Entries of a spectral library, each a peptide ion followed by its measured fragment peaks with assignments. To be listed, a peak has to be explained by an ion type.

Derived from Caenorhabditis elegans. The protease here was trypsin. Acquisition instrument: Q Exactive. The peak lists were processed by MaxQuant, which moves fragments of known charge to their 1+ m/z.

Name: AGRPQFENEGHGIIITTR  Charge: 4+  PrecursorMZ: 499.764
175.118 366 y1
276.167 180 y2
377.213 539 y3
455.778 191 y8(2+)
490.305 298 y4
493.251 825 b5-NH3
510.278 403 b5
603.382 301 y5
603.762 333 b11-NH3(2+)
605.832 333 y11(2+)
632.278 167 b12-NH3(2+)
773.489 999 y7
Estimated probability: 99%

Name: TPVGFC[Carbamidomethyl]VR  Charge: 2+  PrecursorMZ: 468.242
169.133 288 int. PV-CO
171.113 213 a2
175.118 135 y1
197.128 105 int. PV
199.107 134 b2
434.219 36 y3
581.291 24 y4
638.306 999 y5
737.373 552 y6
834.428 374 y7
935.481 70 precursor
Estimated probability: 99%